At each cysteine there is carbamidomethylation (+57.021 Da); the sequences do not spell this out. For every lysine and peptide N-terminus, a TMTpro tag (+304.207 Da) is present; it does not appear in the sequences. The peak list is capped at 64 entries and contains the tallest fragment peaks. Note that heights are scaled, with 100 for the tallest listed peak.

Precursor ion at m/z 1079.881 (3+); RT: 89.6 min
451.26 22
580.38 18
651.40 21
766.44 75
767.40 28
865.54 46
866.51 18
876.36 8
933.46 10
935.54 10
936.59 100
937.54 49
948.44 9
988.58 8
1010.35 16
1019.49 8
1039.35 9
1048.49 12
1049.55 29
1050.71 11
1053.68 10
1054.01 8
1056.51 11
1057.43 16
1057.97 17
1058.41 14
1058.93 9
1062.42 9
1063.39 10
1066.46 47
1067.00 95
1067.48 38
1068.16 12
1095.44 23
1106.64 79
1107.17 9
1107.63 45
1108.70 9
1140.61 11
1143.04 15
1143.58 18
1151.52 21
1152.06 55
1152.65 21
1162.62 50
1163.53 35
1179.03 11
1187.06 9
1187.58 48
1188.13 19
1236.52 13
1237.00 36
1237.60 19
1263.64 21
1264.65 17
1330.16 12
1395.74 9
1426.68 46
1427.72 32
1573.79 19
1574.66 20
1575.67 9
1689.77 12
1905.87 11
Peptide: INDDEGTITYFDSENIGIAVDAEK
Confidence: confident, 99%
Close rivals: -
Theoretical neutral mass: 3236.6222 Da | Explained intensity: 60% | Bonds covered: 13 of 23 | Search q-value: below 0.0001 | Measured neutral mass: 3236.621 Da
Ions assigned: 936.59 (y6), 1067.00 (b16++), 1106.64 (y8), 766.44 (y4), 1162.62 (b8), 937.54 (y6 isotope), 1426.68 (b10), 865.54 (y5), 1237.00 (b20++), 1163.53 (b8 isotope), 1427.72 (b10 isotope), 1049.55 (b7 or y7), 767.40 (y4 isotope), 1095.44 (y17++ or b17++), 451.26 (y1), 1151.52 (b18++), 651.40 (y3), 1263.64 (b9), 1574.66 (b11 isotope), 1573.79 (b11), 866.51 (y5 isotope), 580.38 (y2), 1264.65 (b9 isotope), 1010.35 (b15++), 1187.06 (b19++), 948.44 (b6)

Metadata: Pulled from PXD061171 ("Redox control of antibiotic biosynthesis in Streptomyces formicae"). Sample origin: Streptomyces formicae. Conditions of this sample: material: whole-cell biomass; medium: SFM agar; time: 5 days growth. The digesting enzyme was trypsin. Fragment spectra were generated by CID and measured on Orbitrap Eclipse. MS2 resolution: low (0.5 m/z tolerance).